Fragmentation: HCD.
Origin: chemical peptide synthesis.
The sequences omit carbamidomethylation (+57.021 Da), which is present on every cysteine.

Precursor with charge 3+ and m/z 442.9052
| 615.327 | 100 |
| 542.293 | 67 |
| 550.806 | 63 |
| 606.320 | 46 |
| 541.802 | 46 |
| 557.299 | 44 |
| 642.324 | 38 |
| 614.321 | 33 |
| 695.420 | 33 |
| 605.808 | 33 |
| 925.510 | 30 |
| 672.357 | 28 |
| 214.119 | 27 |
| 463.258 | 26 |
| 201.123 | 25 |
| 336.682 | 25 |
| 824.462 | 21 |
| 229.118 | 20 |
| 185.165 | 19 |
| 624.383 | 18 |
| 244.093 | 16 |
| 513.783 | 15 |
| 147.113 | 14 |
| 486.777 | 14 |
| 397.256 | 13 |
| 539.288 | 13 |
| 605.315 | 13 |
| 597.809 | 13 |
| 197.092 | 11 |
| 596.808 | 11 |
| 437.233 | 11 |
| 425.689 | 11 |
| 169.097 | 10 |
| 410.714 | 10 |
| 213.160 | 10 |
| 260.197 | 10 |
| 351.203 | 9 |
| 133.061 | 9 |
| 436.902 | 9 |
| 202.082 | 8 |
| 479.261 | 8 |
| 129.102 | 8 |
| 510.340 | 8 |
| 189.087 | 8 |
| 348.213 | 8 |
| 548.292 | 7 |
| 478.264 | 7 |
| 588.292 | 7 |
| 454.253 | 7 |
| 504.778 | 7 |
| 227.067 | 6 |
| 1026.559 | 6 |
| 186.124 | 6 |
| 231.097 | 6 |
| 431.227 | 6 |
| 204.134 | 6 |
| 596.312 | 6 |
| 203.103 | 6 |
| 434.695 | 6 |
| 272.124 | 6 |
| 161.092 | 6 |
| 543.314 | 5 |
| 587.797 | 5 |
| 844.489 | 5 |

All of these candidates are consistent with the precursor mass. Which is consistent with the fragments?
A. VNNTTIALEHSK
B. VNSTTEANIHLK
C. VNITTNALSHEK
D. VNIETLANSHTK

Answer: B

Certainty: 99%
Ion assignments: y1-H2O 129.102; y1 147.113; a2 186.124; b2-NH3 197.092; b2 214.119; y2 260.197; y6++ 348.213; y3 397.256; parent-H2O+++ 436.902; parent-NH3+++ 437.233; y8-H2O++ 454.253; y8++ 463.258; y9-H2O++ 504.778; y4 510.340; y9++ 513.783; y10-H2O++ 548.292; y10++ 557.299; y11-H2O++ 605.315; y11-NH3++ 605.808; y11++ 614.321; y5 624.383; y6 695.420; y7 824.462; y8 925.510; y9 1026.559